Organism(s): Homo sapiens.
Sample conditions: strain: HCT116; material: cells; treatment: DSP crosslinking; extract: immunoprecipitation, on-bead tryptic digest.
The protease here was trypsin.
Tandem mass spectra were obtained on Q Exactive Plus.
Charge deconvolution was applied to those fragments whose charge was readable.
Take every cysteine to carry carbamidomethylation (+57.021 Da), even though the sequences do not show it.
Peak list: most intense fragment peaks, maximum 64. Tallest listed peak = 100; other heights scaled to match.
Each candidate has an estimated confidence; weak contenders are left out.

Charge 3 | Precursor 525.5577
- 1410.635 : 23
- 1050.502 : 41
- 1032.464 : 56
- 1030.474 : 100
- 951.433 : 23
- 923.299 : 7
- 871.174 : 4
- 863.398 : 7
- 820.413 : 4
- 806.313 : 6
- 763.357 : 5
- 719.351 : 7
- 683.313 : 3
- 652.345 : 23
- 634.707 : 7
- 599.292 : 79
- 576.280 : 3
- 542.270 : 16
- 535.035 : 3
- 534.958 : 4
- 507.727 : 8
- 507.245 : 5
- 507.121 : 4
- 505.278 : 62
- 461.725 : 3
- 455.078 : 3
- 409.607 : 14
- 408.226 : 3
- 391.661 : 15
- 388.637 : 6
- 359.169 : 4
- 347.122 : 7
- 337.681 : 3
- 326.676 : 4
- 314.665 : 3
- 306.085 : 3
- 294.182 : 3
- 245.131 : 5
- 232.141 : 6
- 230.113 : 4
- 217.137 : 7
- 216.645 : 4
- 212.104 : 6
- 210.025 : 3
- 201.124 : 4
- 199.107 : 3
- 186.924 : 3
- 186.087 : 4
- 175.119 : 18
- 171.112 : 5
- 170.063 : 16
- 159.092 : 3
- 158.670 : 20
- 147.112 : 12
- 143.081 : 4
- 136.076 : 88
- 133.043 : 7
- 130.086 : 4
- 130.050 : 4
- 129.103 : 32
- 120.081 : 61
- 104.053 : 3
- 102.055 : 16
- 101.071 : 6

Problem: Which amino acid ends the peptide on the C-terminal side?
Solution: K (lysine).

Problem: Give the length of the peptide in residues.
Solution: 12 amino acid residues.

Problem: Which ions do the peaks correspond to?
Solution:
y1 147.112
y2 294.182
y3 408.226
y4 505.278
y5 652.345
y5^2 326.676
b5^2 347.122
y1-H2O 129.103
y1-NH3 130.086
b6-H2O^2 388.637
a1 133.043
int. FPN 359.169
imm. E 102.055
imm. F 120.081

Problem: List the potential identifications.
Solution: CEKCDTEFPNFK [near certain, 99%]

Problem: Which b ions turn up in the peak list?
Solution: b5.

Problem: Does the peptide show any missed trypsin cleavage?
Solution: The missed-cleavage count is 1, with no cut after K3.

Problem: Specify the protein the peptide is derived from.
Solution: Replication protein A 70 kDa DNA-binding subunit (RPA1, P27694), residues 500 to 511.